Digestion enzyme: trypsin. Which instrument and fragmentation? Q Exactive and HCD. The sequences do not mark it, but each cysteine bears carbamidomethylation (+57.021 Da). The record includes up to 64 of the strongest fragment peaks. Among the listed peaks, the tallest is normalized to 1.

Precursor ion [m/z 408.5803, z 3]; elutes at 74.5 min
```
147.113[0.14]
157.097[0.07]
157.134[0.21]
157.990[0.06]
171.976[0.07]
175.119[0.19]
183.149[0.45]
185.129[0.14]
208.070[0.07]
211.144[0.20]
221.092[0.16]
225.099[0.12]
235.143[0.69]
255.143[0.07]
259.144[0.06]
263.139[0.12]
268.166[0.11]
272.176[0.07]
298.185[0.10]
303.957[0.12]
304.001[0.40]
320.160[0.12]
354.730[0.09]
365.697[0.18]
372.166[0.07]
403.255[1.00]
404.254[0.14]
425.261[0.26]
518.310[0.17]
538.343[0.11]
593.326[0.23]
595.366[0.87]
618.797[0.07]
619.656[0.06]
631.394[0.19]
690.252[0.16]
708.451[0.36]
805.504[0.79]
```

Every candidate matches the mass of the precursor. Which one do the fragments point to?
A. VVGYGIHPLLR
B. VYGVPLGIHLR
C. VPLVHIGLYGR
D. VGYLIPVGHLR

The peptide is VYGVPLGIHLR (B). A count of matched b and y ions gives 3 for A, 11 for B, 1 for C and 4 for D.

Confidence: 0.99
Annotation: y(7)^2 = 403.255; y(5) = 595.366; y(7) = 805.504; a(2) = 235.143; int. PL-CO = 183.149; y(6) = 708.451; y(3) = 425.261; int. PL = 211.144; y(1) = 175.119; int. PLGIHL = 631.394; int. PLGIH = 518.310; int. YG = 221.092; b(3) = 320.160; b(2) = 263.139; y(4) = 538.343; int. PLG = 268.166; y(5)^2 = 298.185; y(6)^2 = 354.730; int. GV = 157.097